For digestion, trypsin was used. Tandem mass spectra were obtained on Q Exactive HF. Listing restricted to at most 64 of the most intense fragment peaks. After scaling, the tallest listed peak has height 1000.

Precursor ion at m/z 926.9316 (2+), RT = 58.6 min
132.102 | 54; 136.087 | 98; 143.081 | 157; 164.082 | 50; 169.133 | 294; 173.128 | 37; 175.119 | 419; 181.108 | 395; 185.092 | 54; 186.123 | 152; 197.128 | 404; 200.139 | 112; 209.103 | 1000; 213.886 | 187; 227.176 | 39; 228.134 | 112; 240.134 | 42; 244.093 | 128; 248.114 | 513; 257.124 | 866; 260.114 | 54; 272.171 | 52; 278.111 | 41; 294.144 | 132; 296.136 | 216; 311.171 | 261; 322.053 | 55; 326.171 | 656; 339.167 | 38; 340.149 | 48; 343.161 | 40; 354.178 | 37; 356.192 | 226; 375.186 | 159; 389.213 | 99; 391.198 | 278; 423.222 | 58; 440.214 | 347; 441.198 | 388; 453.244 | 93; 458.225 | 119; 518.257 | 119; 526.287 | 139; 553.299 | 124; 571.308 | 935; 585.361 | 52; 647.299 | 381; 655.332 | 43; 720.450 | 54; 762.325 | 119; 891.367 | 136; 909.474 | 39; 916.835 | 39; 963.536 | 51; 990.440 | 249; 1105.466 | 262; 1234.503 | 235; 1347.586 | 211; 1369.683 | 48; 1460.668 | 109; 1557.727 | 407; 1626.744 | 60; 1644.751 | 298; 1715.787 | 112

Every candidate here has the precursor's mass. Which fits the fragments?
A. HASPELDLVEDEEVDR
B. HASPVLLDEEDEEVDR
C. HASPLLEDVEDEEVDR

C

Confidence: 0.99
Labelled peaks:
- 175.119: y1
- 181.108: a2
- 209.103: b2
- 296.136: b3
- 389.213: y3
- 518.257: y4
- 647.299: y5
- 762.325: y6
- 891.367: y7
- 990.440: y8
- 1105.466: y9
- 1234.503: y10
- 1347.586: y11
- 1460.668: y12
- 1557.727: y13
- 1626.744: y14-18
- 1644.751: y14
- 1715.787: y15